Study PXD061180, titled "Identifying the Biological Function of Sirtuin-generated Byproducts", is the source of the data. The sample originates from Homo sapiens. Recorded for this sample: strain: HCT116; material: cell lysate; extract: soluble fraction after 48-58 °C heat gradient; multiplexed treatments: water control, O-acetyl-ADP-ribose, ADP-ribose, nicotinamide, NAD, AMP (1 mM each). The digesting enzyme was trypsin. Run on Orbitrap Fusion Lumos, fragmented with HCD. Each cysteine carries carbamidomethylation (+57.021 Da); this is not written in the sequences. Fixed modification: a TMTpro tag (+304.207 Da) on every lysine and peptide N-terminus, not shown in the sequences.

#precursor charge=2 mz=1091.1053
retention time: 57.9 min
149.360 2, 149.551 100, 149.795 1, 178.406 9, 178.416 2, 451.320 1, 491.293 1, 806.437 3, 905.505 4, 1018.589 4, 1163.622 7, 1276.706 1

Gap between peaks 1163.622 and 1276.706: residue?
Gap of 113.084 observed, consistent with residue mass 113.084 for leucine or isoleucine (L/I).

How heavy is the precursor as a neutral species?
The neutral mass is 2180.196 Da, from (m/z − 1.00728) × 2.

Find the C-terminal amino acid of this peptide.
Lysine, K.

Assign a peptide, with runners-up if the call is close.
  WSVEVIPQQTEEK (0.90)

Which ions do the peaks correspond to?
y7 1163.622, b6 1018.589, b5 905.505, b4 806.437, b1 491.293, y1 451.320, y8 1276.706